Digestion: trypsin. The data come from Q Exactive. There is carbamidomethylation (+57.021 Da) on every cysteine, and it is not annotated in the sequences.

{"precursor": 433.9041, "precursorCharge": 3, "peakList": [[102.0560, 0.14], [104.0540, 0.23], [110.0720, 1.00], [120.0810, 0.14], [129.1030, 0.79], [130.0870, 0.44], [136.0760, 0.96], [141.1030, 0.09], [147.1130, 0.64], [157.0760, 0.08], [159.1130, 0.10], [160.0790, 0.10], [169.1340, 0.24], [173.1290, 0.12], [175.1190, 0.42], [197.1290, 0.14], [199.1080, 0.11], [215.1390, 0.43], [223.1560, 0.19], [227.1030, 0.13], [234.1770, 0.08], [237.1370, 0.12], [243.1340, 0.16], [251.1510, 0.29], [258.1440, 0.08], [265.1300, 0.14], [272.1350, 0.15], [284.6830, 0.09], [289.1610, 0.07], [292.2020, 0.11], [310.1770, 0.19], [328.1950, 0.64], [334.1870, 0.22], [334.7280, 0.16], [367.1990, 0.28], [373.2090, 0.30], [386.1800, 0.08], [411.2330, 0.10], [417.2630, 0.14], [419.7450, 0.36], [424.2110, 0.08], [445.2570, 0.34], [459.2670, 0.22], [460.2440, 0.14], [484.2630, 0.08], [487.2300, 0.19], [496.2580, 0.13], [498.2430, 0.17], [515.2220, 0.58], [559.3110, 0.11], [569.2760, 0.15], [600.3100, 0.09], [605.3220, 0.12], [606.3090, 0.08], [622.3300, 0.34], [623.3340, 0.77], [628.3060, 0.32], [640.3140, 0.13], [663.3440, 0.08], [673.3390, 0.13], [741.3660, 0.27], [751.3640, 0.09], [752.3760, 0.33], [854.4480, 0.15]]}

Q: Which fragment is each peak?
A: y1 +K (147.1130), y3 +PE (373.2090), y4 +S (460.2440), y5 +V (559.3110), b3 +NRD (386.1800), b4 +E (515.2220), b5 +I (628.3060), y1-18 (129.1030), y1-17 (130.0870), y2-18 (258.1440), a4 (487.2300), a5 (600.3100), E immonium (102.0560)

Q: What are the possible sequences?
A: {"NRDEIIVSPEK": "very high"}

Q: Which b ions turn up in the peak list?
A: b3, b4 and b5.

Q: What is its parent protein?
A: Acireductone dioxygenase (adi1, Q7RXR1), residues 55 to 65.